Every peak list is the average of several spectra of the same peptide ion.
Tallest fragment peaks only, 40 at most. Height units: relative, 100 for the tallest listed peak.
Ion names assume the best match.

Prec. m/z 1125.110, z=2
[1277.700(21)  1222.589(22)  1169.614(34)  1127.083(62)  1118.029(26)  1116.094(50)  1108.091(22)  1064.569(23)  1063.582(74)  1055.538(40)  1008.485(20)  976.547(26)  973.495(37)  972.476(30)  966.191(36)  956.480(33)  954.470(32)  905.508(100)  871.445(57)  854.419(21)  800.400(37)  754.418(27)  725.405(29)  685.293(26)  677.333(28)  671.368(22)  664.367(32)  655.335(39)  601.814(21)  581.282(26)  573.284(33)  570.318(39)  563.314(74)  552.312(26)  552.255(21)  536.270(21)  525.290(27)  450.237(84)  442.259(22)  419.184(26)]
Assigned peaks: b(4)+ at 442.259, y(3)+ at 450.237, b(5)-H2O+ at 552.312, y(4)+ at 563.314, b(5)+ at 570.318, y(5)+ at 664.367, b(6)+ at 671.368, y(13)++ at 725.405, b(7)+ at 800.400, b(8)-NH3+ at 854.419, b(8)+ at 871.445, y(7)+ at 905.508, b(9)-H2O+ at 954.470, b(9)+ at 972.476, y(8)+ at 976.547, b(10)-H2O+ at 1055.538, y(9)+ at 1063.582, y(9)+ iso1 at 1064.569, precursor-H2O++ at 1116.094, b(11)-NH3+ at 1169.614, y(11)+ at 1277.700
Candidate peptides:
  VQTLQTEATTLSAQLTLFQR (0.99)
Mods: none; Elemental formula: C98H165N27O33; Intensity explained: 61%; Bond coverage: 12 of 19; Residues the ladder does not order: V1-L4, T10-L11, Q14-L15, F18-R20

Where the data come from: The sample comes from Zea mays. Note that fragmentation was by CID.